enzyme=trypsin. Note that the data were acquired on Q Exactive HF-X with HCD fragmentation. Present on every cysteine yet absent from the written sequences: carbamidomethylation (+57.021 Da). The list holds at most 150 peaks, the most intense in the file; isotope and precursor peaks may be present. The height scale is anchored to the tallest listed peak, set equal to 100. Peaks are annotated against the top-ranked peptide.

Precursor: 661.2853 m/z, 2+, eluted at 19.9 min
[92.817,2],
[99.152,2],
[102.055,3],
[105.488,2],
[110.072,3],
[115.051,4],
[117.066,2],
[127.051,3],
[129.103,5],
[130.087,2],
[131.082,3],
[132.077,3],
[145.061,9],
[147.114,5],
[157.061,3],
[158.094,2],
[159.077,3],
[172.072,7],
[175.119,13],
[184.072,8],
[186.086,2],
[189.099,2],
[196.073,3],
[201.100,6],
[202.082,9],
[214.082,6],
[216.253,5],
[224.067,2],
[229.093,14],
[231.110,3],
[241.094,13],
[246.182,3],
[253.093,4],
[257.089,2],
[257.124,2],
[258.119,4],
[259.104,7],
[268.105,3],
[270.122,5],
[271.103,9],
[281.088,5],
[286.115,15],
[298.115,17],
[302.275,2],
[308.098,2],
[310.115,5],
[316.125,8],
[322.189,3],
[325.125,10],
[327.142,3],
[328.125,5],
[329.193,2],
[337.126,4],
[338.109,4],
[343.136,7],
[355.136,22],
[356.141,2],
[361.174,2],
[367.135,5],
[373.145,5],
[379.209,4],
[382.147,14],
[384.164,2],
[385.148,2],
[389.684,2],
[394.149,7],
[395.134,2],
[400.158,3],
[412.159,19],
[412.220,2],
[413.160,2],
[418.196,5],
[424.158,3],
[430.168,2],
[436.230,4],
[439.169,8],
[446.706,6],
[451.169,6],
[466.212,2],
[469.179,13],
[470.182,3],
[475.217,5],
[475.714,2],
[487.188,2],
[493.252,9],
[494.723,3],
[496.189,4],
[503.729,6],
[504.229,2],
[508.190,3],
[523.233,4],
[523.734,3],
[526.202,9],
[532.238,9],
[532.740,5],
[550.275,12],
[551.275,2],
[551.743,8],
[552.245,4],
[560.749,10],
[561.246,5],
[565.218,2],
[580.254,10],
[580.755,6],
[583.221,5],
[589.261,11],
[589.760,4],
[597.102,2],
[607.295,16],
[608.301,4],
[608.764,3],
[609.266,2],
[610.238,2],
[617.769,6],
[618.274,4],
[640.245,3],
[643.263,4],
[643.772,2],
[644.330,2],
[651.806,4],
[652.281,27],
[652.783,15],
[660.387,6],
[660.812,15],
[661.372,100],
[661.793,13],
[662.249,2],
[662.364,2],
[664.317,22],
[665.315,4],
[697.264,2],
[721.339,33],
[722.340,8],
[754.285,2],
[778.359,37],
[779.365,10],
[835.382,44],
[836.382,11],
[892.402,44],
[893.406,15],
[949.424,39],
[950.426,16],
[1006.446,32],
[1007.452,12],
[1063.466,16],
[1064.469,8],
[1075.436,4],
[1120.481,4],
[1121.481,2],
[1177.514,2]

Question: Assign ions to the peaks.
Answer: 175.119 -> y1+; 322.189 -> y2+; 379.209 -> y3+; 436.230 -> y4+; 493.252 -> y5+; 550.275 -> y6+; 607.295 -> y7+; 664.317 -> y8+; 721.339 -> y9+; 361.174 -> y9++; 778.359 -> y10+; 389.684 -> y10++; 835.382 -> y11+; 418.196 -> y11++; 892.402 -> y12+; 446.706 -> y12++; 949.424 -> y13+; 475.217 -> y13++; 1006.446 -> y14+; 503.729 -> y14++; 1063.466 -> y15+; 532.238 -> y15++; 1120.481 -> y16+; 560.749 -> y16++; 1177.514 -> y17+; 589.261 -> y17++; 617.769 -> y18++; 145.061 -> b2+; 202.082 -> b3+; 259.104 -> b4+; 316.125 -> b5+; 373.145 -> b6+; 430.168 -> b7+; 487.188 -> b8+; 158.094 -> y1-NH3+; 127.051 -> b2-H2O+; 184.072 -> b3-H2O+; 241.094 -> b4-H2O+; 298.115 -> b5-H2O+; 355.136 -> b6-H2O+; 412.159 -> b7-H2O+; 469.179 -> b8-H2O+; 526.202 -> b9-H2O+; 583.221 -> b10-H2O+; 640.245 -> b11-H2O+; 697.264 -> b12-H2O+; 754.285 -> b13-H2O+; 117.066 -> a2+; 231.110 -> a4+; 652.281 -> prec-H2O++; 115.051 -> int GG; 172.072 -> int GGG; 229.093 -> int GGGG; 356.141 -> b6-H2O+ isotope; 413.160 -> b7-H2O+ isotope; 470.182 -> b8-H2O+ isotope; 475.714 -> y13++ isotope; 504.229 -> y14++ isotope; 532.740 -> y15++ isotope; 551.275 -> y6+ isotope; 561.246 -> y16++ isotope; 589.760 -> y17++ isotope; 608.301 -> y7+ isotope; 618.274 -> y18++ isotope; 652.783 -> prec-H2O++ isotope; 665.315 -> y8+ isotope; 722.340 -> y9+ isotope; 779.365 -> y10+ isotope; 836.382 -> y11+ isotope; 893.406 -> y12+ isotope; 950.426 -> y13+ isotope; 1007.452 -> y14+ isotope; 1064.469 -> y15+ isotope; 1121.481 -> y16+ isotope

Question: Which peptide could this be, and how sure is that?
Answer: SGGGGGGGGGGGGGGGGFR
Chance of being right: 99%

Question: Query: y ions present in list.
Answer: y1, y2, y3, y4, y5, y6, y7, y8, y9, y10, y11, y12, y13, y14, y15, y16, y17 and y18.

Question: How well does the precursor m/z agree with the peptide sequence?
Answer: The theoretical m/z is 661.2850, which gives an error of +0.4 ppm.